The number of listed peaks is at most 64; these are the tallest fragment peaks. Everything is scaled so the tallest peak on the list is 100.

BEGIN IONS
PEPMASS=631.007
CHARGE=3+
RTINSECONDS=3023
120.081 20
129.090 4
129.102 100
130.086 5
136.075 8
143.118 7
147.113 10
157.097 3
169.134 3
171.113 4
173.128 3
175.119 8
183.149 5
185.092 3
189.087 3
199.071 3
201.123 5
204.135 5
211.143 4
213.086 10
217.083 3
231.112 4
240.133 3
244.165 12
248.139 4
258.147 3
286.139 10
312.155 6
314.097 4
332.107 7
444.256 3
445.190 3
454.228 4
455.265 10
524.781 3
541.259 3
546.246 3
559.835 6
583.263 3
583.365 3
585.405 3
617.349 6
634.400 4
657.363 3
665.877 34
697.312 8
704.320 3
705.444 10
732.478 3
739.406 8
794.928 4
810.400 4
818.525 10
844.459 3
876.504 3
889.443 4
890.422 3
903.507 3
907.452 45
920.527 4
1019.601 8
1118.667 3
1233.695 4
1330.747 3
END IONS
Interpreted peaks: 147.113: y1, 244.165: y2, 455.265: y4, 583.365: y5, 920.527: y8, 1019.601: y9, 1118.667: y10, 559.835: y10^2, 1233.695: y11, 617.349: y11^2, 1330.747: y12, 665.877: y12^2, 739.406: y13^2, 286.139: b3, 129.102: y1-18, 130.086: y1-17, 903.507: y8-17, 657.363: y12-17^2, 794.928: y14-17^2, 258.147: a3, 312.155: int. PDV, 120.081: imm F
Peptide: DGIQFPDVVH[+15.9949]ALKPNPK - 0.70

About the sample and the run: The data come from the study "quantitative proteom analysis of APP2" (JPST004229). Sample from Arabidopsis thaliana. The study examines how Rubisco large subunit (RbcL) in Arabidopsis is processed at its N-terminus by chloroplast aminopeptidases (MetAP1C, AMPP2) and the acetyltransferase GNAT7. It asks how disrupting this pathway affects Rubisco assembly, stimulation and stability. This dataset is a quantitative proteome analysis related to AMPP2. Proteins were digested with trypsin. MS instrument: Orbitrap Exploris 480 | fragmentation: HCD.